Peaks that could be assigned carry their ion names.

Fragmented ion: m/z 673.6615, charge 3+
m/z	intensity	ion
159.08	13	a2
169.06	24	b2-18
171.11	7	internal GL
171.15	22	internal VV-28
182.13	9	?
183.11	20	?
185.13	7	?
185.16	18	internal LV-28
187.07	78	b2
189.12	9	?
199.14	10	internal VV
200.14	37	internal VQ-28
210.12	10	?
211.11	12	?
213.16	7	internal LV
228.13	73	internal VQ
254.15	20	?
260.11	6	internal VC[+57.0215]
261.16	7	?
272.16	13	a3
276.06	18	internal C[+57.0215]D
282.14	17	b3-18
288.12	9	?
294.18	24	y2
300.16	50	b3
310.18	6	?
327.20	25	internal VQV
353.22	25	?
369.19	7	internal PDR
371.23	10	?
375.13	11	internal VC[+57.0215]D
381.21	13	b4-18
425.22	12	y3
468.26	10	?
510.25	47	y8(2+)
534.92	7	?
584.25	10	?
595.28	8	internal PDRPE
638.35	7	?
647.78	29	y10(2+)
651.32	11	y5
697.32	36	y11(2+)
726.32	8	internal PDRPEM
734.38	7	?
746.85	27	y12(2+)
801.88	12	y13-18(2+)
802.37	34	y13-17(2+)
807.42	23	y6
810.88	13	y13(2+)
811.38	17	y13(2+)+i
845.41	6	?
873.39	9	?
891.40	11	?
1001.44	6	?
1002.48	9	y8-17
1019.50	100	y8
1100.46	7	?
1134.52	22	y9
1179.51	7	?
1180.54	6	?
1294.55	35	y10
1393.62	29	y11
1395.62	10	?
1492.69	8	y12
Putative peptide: EGLVQVVC[+57.0215]DPDRPEMFK (high)
Monoisotopic mass: 2017.9601 Da
Error: +1.3 ppm
Explained intensity: 79%
Bonds covered: 12 of 16
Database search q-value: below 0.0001
From protein: Aspartate--tRNA(Asp/Asn) ligase (aspS, Q1LRG2)
Protein's organism: Cupriavidus metallidurans
Order not fixed by the main ion series: E1-G2, P10-D11, P13-E14, F16-K17

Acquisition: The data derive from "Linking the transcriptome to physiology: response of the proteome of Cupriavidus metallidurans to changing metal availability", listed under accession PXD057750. Sample source (organism): Cupriavidus metallidurans CH34. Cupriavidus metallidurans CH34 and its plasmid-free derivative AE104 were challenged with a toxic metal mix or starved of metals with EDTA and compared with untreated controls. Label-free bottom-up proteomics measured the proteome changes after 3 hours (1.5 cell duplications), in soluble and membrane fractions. Conditions of this sample: medium: Tris-buffered mineral salt medium with sodium gluconate. Protease used: trypsin. Run on Orbitrap Exploris 480, fragmented with HCD.